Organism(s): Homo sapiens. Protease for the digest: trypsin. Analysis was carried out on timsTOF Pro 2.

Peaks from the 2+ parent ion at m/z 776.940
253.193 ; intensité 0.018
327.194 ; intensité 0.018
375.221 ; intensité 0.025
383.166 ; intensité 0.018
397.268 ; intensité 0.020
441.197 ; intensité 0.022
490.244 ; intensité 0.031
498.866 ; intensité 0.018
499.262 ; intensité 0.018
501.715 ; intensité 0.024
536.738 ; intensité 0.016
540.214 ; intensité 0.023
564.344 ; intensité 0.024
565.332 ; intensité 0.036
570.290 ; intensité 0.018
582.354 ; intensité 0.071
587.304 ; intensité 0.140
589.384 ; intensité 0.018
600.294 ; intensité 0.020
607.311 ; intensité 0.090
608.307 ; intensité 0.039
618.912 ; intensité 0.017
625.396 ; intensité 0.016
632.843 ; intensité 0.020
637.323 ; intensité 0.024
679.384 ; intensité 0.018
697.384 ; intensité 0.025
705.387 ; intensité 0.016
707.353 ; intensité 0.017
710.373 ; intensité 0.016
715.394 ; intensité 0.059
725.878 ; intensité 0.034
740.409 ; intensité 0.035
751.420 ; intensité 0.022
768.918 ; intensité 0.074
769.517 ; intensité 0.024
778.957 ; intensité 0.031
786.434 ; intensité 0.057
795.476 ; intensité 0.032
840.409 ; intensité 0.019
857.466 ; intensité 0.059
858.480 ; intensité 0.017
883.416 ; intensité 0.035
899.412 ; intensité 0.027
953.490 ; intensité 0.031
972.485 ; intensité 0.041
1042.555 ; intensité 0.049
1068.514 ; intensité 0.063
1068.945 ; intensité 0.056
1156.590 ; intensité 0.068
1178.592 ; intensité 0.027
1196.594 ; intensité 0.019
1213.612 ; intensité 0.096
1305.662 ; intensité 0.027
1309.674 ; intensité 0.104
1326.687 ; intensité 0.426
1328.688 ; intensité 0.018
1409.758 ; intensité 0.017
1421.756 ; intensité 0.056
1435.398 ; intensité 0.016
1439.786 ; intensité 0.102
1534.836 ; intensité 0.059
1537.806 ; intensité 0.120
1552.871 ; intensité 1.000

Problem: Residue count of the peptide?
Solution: 15 residues.

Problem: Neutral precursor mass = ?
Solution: Take the m/z, subtract 1.00728, multiply what remains by 2, and you get 1551.865 Da.

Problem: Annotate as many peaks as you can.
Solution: 375.22 [y3 +LDK]; 490.24 [y4 +D]; 587.30 [y5 +P]; 715.39 [y6 +K]; 786.43 [y7 +A]; 857.47 [y8 +A]; 1042.56 [y10 +AN]; 1156.59 [y11 +N]; 1213.61 [y12 +G]; 607.31 [y12(2+)]; 1326.69 [y13 +I]; 1439.79 [y14 +L]; 582.35 [b6]; 697.38 [y6-18]; 953.49 [y9-18]; 570.29 [y11-17(2+)]; 1196.59 [y12-17]; 1309.67 [y13-17]; 1421.76 [y14-18]; 564.34 [b6-18]; 565.33 [b6-17]; 679.38 [b7-17]; 1552.87 [precursor]; 441.20 [internal PDLD]

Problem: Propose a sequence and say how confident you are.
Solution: LLIGNANAAKPDLDK
P(correct): 99%
Competing matches: n/a

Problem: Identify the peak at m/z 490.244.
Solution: Peak m/z 490.244 -> y4: the last 4 residues (DLDK), charge 1+.

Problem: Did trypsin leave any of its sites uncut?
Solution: Missed sites: 0.

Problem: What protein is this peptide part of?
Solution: Mitochondrial import receptor subunit TOM70 (TOMM70, O94826), residues 340 to 354.